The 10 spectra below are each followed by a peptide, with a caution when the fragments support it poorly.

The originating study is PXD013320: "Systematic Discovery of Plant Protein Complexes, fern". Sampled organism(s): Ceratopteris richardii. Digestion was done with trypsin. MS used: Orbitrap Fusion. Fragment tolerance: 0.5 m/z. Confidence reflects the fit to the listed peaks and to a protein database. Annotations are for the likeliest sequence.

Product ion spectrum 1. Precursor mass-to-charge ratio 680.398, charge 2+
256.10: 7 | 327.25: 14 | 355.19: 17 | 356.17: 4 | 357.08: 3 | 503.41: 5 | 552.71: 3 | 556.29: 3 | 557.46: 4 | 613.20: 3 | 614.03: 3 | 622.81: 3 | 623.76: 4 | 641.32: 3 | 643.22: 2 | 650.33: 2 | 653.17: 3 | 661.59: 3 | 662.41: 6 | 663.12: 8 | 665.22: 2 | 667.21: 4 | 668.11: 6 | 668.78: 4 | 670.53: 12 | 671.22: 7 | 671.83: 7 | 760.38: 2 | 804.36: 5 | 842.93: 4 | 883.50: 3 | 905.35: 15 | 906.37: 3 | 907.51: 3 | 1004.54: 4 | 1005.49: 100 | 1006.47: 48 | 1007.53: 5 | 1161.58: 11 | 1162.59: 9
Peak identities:
b3: 256.10
a4: 327.25
b4: 355.19
b4 isotope: 356.17
y9++: 503.41
y9: 1005.49
y9 isotope: 1006.47
y11: 1161.58
y11 isotope: 1162.59
Peptide: VVGVPVTLYGDLK
Probability correct: 0.90
Also possible: nothing close

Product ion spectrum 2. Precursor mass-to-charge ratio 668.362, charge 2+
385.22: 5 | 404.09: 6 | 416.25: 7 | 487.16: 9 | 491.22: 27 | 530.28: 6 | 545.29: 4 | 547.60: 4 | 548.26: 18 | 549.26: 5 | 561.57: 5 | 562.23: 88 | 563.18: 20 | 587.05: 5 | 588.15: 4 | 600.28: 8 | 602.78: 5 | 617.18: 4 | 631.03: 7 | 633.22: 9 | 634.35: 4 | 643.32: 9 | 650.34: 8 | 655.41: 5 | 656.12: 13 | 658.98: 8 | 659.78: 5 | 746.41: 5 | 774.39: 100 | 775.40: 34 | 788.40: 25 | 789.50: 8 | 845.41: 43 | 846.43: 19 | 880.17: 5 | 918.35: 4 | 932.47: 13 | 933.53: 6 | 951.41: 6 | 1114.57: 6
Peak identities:
b4: 385.22
y4: 404.09
y5: 491.22
b5-H2O: 530.28
y6-NH3: 545.29
b5: 548.26
b5 isotope: 549.26
y6: 562.23
y6 isotope: 563.18
a6: 633.22
b6-H2O: 643.32
a7: 746.41
b7: 774.39
b7 isotope: 775.40
y8: 788.40
y8 isotope: 789.50
b8: 845.41
b8 isotope: 846.43
b9: 932.47
y9: 951.41
b11-H2O: 1114.57
Peptide: AIEAYLLASSLQG
Probability correct: 0.90
Also possible: nothing close

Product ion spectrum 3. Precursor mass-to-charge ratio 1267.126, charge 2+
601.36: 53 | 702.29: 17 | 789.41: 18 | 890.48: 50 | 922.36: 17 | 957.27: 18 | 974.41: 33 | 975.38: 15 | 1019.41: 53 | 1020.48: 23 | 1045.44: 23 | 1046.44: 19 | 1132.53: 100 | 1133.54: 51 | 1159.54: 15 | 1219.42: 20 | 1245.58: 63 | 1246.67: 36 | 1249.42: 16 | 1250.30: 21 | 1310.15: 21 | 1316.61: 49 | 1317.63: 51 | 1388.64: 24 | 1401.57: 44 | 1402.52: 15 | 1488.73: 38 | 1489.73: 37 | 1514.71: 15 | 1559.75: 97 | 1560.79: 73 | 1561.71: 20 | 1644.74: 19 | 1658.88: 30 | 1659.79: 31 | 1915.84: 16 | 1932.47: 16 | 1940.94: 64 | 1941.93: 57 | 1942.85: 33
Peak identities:
y6: 601.36
y7: 702.29
y8: 789.41
y9: 890.48
y19++: 922.36
b10-NH3: 957.27
b10: 974.41
b10 isotope: 975.38
y10: 1019.41
y10 isotope: 1020.48
b11: 1045.44
b11 isotope: 1046.44
y11: 1132.53
y11 isotope: 1133.54
y24++: 1159.54
y12: 1245.58
y12 isotope: 1246.67
y13: 1316.61
y13 isotope: 1317.63
b15: 1401.57
b15 isotope: 1402.52
y15: 1488.73
y15 isotope: 1489.73
b16: 1514.71
y16: 1559.75
y16 isotope: 1560.79
y17: 1658.88
y17 isotope: 1659.79
b20-NH3: 1915.84
y20: 1940.94
y20 isotope: 1941.93
Peptide: SEGGFDPNAVATAAILETSTPSVNGK
Probability correct: 0.99
Also possible: nothing close

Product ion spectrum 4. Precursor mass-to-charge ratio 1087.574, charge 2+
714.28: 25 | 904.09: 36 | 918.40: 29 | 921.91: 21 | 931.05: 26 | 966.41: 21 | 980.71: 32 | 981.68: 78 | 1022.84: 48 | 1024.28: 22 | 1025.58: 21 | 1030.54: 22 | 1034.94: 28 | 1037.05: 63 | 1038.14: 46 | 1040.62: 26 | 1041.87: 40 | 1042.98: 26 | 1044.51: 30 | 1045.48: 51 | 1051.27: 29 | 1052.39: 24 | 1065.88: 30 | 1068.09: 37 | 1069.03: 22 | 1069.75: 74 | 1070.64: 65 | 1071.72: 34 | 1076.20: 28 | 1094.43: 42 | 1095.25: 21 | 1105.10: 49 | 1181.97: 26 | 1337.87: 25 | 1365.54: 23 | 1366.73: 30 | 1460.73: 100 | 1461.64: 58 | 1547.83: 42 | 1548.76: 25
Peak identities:
b7: 714.28
y19++: 931.05
y15: 1460.73
y15 isotope: 1461.64
y16: 1547.83
y16 isotope: 1548.76
Peptide: EALLEASPAGFLASTASSQPVK
Probability correct: 0.60
Also possible: nothing close

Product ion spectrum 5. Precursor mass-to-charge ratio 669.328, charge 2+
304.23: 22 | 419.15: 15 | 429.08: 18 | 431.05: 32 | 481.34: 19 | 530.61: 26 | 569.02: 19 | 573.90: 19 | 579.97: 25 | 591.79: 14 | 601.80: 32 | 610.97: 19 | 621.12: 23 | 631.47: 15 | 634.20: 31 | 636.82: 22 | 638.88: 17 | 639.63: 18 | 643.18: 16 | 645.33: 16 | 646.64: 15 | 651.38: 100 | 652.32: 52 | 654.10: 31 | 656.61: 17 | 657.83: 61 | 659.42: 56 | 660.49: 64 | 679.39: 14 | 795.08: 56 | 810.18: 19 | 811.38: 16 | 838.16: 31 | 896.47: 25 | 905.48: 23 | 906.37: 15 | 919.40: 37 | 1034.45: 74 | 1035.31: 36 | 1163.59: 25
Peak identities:
y2 or b2: 304.23
b3: 419.15
y5: 659.42
precursor-H2O++: 660.49
b5: 679.39
b7: 905.48
b7 isotope: 906.37
y7: 919.40
y8: 1034.45
y8 isotope: 1035.31
b9: 1163.59
Peptide: FRDFIPEEER
Probability correct: 0.99
Also possible: nothing close

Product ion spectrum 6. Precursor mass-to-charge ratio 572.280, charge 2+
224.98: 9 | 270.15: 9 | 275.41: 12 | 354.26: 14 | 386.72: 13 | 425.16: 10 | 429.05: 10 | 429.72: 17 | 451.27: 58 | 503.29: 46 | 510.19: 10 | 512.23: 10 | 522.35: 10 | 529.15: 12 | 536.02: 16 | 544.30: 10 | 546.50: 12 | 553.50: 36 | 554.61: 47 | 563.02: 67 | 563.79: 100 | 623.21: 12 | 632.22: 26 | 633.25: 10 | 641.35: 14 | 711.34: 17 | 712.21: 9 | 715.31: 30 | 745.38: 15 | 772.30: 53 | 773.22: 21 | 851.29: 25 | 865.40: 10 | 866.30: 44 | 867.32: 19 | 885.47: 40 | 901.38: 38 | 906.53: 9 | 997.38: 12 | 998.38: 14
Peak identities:
y7++: 386.72
b4: 429.05
y8++: 451.27
y4: 503.29
precursor-H2O++: 563.02
b6-H2O: 623.21
b6: 641.35
y6: 715.31
y7: 772.30
y7 isotope: 773.22
b8-H2O: 851.29
y8: 901.38
b9: 997.38
Peptide: EIEGPDEVQK
Probability correct: 0.99
Also possible: nothing close

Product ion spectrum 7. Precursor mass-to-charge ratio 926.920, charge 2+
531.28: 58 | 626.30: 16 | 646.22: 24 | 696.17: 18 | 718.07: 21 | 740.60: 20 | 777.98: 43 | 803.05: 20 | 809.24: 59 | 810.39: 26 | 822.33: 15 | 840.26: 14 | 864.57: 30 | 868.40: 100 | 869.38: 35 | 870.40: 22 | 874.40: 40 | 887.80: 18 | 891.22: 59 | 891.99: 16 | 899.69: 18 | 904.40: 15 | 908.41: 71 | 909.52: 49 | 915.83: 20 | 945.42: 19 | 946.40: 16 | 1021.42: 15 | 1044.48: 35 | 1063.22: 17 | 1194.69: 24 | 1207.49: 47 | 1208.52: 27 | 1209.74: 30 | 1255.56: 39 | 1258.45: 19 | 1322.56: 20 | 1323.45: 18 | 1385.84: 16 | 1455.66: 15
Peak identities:
y5: 531.28
y6: 646.22
y7: 809.24
y7 isotope: 810.39
y8: 908.41
y8 isotope: 909.52
b8: 945.42
y9: 1021.42
b9: 1044.48
b10: 1207.49
b10 isotope: 1208.52
y11: 1255.56
b11: 1322.56
b11 isotope: 1323.45
y13: 1455.66
Peptide: YYAAESM[Oxidation]LVYDPETGK
Probability correct: 0.90
Also possible: nothing close

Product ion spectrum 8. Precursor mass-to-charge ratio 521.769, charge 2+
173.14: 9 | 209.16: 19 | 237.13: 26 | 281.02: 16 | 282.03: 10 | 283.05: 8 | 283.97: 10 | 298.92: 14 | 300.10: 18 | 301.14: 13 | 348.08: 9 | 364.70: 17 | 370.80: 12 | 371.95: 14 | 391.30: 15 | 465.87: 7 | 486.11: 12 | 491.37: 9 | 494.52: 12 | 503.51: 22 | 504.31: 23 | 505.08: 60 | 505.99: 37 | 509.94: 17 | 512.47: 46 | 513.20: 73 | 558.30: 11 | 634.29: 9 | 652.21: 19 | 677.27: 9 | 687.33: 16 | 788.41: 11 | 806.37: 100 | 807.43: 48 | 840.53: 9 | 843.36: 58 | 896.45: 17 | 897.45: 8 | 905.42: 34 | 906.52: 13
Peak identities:
a2: 209.16
b2: 237.13
b3-H2O: 348.08
y3: 391.30
precursor-H2O++: 513.20
b6-H2O: 634.29
b6: 652.21
y6: 677.27
y7-H2O: 788.41
y7: 806.37
y7 isotope: 807.43
b8: 896.45
b8 isotope: 897.45
y8: 905.42
y8 isotope: 906.52
Peptide: HVEQASPFK
Probability correct: 0.99
Also possible: nothing close

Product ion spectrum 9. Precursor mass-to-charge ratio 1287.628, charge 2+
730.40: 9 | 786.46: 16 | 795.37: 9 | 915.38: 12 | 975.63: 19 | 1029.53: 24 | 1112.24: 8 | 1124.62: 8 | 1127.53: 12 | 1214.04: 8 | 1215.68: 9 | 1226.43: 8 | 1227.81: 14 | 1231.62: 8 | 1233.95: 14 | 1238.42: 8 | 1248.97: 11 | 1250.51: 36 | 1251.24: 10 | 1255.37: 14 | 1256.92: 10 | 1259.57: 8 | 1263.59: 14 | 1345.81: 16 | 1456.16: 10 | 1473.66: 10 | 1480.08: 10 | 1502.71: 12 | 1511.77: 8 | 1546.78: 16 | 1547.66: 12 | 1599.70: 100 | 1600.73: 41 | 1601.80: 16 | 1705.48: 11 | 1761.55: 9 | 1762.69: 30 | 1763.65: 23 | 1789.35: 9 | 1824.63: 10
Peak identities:
y7: 786.46
b8-NH3: 795.37
b9: 975.63
y11: 1127.53
y12: 1226.43
y14: 1502.71
b14: 1546.78
b14 isotope: 1547.66
y15: 1599.70
y15 isotope: 1600.73
y16: 1762.69
y16 isotope: 1763.65
Peptide: LANAIEEAYPEFVVAGNPDSTNPR
Probability correct: 0.90
Also possible: nothing close

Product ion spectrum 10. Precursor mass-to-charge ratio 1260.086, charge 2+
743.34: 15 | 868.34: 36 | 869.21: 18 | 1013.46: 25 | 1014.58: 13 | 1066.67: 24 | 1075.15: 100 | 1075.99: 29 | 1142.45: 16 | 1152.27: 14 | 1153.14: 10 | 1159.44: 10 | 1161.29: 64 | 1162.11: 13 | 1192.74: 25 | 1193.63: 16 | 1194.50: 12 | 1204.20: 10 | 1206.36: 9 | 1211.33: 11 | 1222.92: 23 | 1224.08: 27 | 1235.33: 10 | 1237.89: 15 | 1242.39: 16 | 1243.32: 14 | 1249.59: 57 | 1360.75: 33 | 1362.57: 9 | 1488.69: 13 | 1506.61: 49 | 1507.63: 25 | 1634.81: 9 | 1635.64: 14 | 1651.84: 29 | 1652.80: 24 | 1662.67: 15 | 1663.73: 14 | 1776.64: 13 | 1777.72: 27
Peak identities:
b7: 743.34
y7: 868.34
y7 isotope: 869.21
b10: 1013.46
b10 isotope: 1014.58
y19++: 1075.15
b11: 1142.45
y21++: 1161.29
y11: 1249.59
y13-H2O: 1488.69
y13: 1506.61
y13 isotope: 1507.63
b16-NH3: 1634.81
b16: 1651.84
b16 isotope: 1652.80
y15: 1662.67
y15 isotope: 1663.73
y16: 1776.64
Peptide: VVGDPFQNGVEQGPQVSDEQFDK
Probability correct: 0.90
Also possible: nothing close